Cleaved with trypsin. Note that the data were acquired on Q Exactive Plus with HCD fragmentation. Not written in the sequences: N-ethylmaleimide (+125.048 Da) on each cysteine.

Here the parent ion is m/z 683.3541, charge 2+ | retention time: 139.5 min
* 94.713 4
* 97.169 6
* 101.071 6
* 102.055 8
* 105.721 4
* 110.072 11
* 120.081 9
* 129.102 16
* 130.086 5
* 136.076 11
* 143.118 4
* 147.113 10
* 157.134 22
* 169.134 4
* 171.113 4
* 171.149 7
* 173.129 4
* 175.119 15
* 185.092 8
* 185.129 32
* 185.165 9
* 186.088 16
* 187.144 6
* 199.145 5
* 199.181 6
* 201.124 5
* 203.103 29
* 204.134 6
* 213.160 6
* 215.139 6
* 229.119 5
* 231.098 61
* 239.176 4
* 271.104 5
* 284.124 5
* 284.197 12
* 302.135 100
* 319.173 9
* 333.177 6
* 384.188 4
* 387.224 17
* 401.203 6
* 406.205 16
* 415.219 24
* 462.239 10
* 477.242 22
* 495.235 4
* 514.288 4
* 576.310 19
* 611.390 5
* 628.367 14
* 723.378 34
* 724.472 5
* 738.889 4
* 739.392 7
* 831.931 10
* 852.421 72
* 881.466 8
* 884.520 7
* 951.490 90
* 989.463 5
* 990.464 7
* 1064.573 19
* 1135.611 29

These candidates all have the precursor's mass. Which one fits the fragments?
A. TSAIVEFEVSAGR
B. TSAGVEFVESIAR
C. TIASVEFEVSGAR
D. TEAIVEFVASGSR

D

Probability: 0.99
Annotated peaks:
102.06,Imm-E
120.08,Imm-F
143.12,internal VA-CO
157.13,internal AI-CO
171.11,internal VA
175.12,y1
185.13,internal AI
185.17,internal IV-CO
201.12,internal VE-CO
203.10,a2
213.16,internal IV
229.12,internal VE
231.10,b2
284.12,b3-H2O
284.20,internal AIV
302.14,b3
319.17,y3
387.22,a4
406.21,y4
415.22,b4
477.24,y5
514.29,b5
576.31,y6
723.38,y7
852.42,y8
951.49,y9
1064.57,y10
1135.61,y11